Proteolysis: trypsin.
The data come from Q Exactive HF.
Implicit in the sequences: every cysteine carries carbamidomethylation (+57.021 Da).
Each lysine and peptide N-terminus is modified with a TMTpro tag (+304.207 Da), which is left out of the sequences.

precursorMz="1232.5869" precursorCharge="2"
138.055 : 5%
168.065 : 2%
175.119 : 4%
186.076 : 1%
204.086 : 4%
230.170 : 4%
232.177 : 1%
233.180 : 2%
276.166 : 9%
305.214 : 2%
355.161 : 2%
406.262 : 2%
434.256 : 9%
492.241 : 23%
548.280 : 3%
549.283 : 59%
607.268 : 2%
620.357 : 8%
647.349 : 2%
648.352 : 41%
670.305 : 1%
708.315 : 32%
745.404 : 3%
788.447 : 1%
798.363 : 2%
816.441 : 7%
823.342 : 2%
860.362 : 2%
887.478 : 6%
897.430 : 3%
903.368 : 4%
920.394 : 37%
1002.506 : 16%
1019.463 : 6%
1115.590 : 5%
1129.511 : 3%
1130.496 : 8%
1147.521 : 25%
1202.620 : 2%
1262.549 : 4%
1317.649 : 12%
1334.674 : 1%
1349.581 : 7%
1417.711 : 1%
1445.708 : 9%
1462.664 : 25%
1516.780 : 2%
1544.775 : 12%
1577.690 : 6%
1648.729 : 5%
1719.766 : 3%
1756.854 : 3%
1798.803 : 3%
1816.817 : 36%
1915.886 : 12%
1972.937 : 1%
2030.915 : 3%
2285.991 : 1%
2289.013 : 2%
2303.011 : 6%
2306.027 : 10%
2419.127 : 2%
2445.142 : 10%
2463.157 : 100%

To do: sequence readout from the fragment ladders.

At charge 2+, a precursor m/z of 1232.5869 gives a neutral mass of 2463.159 Da.

y ions, from the C-terminus, starting at water plus a proton (19.018):
y1 175.119: +156.101 = R
y2 276.166: +101.047 = T
y4 492.241: +216.075 = a gap that could be D + T, or E + S
y5 607.268: +115.027 = D
y6 708.315: +101.047 = T
y7 823.342: +115.027 = D
y8 920.394: +97.052 = P
y9 1019.463: +99.069 = V
y10 1147.521: +128.058 = Q
y11 1262.549: +115.028 = D
y12 1349.581: +87.032 = S
y13 1462.664: +113.083 = L/I
y14 1577.690: +115.026 = D
y15 1648.729: +71.039 = A
y16 1719.766: +71.037 = A
y17 1816.817: +97.051 = P
y18 1915.886: +99.069 = V
y19 2030.915: +115.029 = D
How far from the last y ion to MH+? 433.25 = E with the terminal +304.21

The b ions, taken from the N-terminus, build up from a proton (1.007):
b1 434.256: +433.249 = E with the terminal +304.21
b2 549.283: +115.027 = D
b3 648.352: +99.069 = V
b4 745.404: +97.052 = P
b5 816.441: +71.037 = A
b6 887.478: +71.037 = A
b7 1002.506: +115.028 = D
b8 1115.590: +113.084 = L/I
b9 1202.620: +87.030 = S
b10 1317.649: +115.029 = D
b11 1445.708: +128.059 = Q
b12 1544.775: +99.067 = V
b14 1756.854: +212.079 = a gap that could be D + P
b16 1972.937: +216.083 = a gap that could be D + T, or E + S

Together the steps give EDVPAADLSDQVPDTD[gap 216.075]TR, with each open stretch written as its mass. L = Leu or Ile.

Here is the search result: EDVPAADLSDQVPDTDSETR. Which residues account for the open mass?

- SE: calculated 216.075, observed 216.075
Whole peptide: calculated 2463.157 Da, measured 2463.159.

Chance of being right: 0.99
Ions assigned:
| m/z | ion |
|---|---|
| 175.119 | y(1) |
| 276.166 | y(2) |
| 305.214 | intact tag |
| 355.161 | internal PAAD |
| 406.262 | a(1) |
| 434.256 | b(1) |
| 492.241 | y(4) |
| 549.283 | b(2) |
| 607.268 | y(5) |
| 620.357 | a(3) |
| 648.352 | b(3) |
| 708.315 | y(6) |
| 745.404 | b(4) |
| 788.447 | a(5) |
| 816.441 | b(5) |
| 823.342 | y(7) |
| 887.478 | b(6) |
| 903.368 | y(8)-NH3 |
| 920.394 | y(8) |
| 1002.506 | b(7) |
| 1019.463 | y(9) |
| 1115.590 | b(8) |
| 1129.511 | y(10)-H2O |
| 1130.496 | y(10)-NH3 |
| 1147.521 | y(10) |
| 1202.620 | b(9) |
| 1262.549 | y(11) |
| 1317.649 | b(10) |
| 1349.581 | y(12) |
| 1417.711 | a(11) |
| 1445.708 | b(11) |
| 1462.664 | y(13) |
| 1516.780 | a(12) |
| 1544.775 | b(12) |
| 1577.690 | y(14) |
| 1648.729 | y(15) |
| 1719.766 | y(16) |
| 1756.854 | b(14) |
| 1798.803 | y(17)-H2O |
| 1816.817 | y(17) |
| 1915.886 | y(18) |
| 1972.937 | b(16) |
| 2030.915 | y(19) |